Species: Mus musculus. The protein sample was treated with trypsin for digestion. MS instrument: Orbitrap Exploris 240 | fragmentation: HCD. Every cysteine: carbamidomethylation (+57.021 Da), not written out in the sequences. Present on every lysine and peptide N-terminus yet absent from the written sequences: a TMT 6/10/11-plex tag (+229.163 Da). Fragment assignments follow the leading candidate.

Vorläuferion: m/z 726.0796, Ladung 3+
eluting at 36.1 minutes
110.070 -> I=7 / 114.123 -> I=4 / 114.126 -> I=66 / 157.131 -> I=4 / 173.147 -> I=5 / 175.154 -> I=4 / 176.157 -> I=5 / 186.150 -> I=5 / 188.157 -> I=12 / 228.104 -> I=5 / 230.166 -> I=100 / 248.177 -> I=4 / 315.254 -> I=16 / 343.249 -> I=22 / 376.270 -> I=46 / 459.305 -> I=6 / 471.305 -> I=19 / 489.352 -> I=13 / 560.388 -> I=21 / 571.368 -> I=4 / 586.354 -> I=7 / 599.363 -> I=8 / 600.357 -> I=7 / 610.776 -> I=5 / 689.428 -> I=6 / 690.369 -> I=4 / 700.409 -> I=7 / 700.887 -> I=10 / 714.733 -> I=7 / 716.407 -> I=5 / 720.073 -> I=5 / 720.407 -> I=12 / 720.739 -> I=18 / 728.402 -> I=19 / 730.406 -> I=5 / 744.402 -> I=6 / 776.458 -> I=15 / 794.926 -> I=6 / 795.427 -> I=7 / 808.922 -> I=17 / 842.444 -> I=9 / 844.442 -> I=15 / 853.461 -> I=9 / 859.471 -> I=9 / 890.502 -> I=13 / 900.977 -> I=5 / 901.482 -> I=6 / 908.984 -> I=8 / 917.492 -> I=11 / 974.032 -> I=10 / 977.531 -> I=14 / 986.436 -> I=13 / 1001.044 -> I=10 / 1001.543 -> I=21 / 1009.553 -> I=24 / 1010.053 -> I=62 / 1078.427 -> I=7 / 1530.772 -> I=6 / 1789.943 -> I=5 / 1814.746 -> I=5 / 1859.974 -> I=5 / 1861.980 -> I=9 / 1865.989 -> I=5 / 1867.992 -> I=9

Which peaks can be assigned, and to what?
m/z 230.166: cleaved tag
m/z 315.254: a1
m/z 343.249: b1
m/z 376.270: y1
m/z 471.305: b2
m/z 489.352: y2
m/z 560.388: y3
m/z 571.368: a3
m/z 599.363: b3
m/z 600.357: b6 2+
m/z 689.428: y4
m/z 700.409: a4
m/z 700.887: b8 2+
m/z 716.407: y9-NH3 2+
m/z 720.073: p-H2O 3+
m/z 720.407: p-NH3 3+
m/z 720.739: p-NH3 3+ iso1
m/z 728.402: b4
m/z 744.402: b9 2+
m/z 776.458: y5
m/z 808.922: b10 2+
m/z 842.444: b5
m/z 844.442: b11 2+
m/z 853.461: y11 2+
m/z 890.502: y6
m/z 900.977: b12 2+
m/z 901.482: b12 2+ iso1
m/z 908.984: y12-NH3 2+
m/z 917.492: y12 2+
m/z 977.531: y7

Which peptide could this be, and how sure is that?
LQQENKSNSEALK [99%]

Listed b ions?
b1, b2, b3, b4, b5, b6, b8, b9, b10, b11 and b12.

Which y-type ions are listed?
y1, y2, y3, y4, y5, y6, y7, y11 and y12.

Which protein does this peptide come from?
Misshapen-like kinase 1 (Mink1, Q9JM52), residues 358 to 370.

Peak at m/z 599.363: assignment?
Ion: b3. m/z: 599.363. Corresponds to the first 3 residues (LQQ), charge 1+.